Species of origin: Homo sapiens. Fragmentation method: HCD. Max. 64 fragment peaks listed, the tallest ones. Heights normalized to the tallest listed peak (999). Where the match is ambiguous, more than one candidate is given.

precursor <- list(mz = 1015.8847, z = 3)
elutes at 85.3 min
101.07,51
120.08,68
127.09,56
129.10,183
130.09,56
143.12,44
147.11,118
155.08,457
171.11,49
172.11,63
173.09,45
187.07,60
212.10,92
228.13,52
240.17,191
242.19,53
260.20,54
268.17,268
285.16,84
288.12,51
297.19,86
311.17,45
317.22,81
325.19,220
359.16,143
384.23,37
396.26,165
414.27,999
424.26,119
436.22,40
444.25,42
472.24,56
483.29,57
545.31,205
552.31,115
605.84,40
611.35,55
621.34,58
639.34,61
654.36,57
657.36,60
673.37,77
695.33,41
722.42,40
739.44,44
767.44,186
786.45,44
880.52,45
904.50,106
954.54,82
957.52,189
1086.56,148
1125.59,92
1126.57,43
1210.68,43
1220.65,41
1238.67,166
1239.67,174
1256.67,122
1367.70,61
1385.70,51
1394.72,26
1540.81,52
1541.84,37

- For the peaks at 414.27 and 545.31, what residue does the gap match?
  Here the gap is 131.04, a match for methionine (M) with its residue mass of 131.04.

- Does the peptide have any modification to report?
  The answer is no.

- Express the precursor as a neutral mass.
  Multiplying (m/z − 1.00728) by 3 gives a neutral mass of 3044.632 Da.

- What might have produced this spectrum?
  ATGEIKGPTVGGGLPGIGVQGLEGNLQMPGIK 0.99

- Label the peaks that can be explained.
  414.27 = y4, 155.08 = b2-H2O, 268.17 = internal-GLP, 325.19 = internal-GGLP, 545.31 = y5, 957.52 = y9, 129.10 = y1-H2O, 1239.67 = b14 isotope, 1238.67 = b14, 396.26 = y4-H2O, 1086.56 = y10, 359.16 = b4, 1256.67 = y12, 424.26 = internal-PGIGV, 147.11 = y1, 552.31 = internal-PGIGVQ, 904.50 = y18++, 1125.59 = b13, 212.10 = b3-H2O, 285.16 = internal-GVQ, 317.22 = y3, 673.37 = y6, 1367.70 = y13-NH3, 639.34 = b7-H2O, 657.36 = b7, 187.07 = internal-GE, 472.24 = b5, 130.09 = y1-NH3, 260.20 = y2, 242.19 = y2-H2O, 228.13 = internal-VQ, 1540.81 = y15, 288.12 = internal-TGE, 101.07 = Imm-Q, 171.11 = internal-GL, 173.09 = b2, 143.12 = internal-GL-CO, 786.45 = y7, 1210.68 = a14, 444.25 = a5, 384.23 = internal-KGPT

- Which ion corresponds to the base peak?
  Identity of m/z 414.27: y4 - the last 4 residues (PGIK), charge 1+.